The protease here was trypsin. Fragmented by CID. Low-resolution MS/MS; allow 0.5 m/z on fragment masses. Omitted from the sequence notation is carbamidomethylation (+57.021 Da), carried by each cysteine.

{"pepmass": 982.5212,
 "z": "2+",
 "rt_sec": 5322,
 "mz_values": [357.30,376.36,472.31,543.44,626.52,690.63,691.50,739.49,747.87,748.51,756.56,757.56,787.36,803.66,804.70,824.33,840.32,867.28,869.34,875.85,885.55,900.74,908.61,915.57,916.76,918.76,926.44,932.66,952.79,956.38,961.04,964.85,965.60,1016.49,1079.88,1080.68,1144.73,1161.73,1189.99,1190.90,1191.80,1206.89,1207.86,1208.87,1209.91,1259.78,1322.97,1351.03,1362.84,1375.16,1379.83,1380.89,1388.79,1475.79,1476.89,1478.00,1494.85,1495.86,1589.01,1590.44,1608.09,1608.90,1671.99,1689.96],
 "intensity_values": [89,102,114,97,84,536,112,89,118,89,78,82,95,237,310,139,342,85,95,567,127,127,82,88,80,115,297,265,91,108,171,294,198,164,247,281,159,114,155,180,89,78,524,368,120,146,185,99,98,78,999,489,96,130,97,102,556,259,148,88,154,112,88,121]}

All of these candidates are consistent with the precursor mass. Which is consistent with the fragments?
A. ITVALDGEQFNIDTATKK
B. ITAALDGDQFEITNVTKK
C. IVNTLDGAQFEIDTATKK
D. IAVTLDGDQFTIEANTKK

B fits best.

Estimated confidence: almost certain
What each peak is:
y12 1379.83
y16++ 875.85
y13 1494.85
y6 690.63
y10 1207.86
y12 M+1 1380.89
y10 M+1 1208.87
y15++ 840.32
y14++ 804.70
y17++ 926.44
y8 932.66
y13 M+1 1495.86
y9 1079.88
y7 803.66
y11 1322.97
y10-NH3 1190.90
b11-NH3 1144.73
y14 1608.09
b15 1589.01
b9 885.55
b16 1689.96
b11 1161.73
y6 M+1 691.50
y14 M+1 1608.90
y3 376.36
y12-NH3 1362.84
y10-NH3 M+1 1191.80
b8-H2O 739.49
b4 357.30
b16-H2O 1671.99
b8 757.56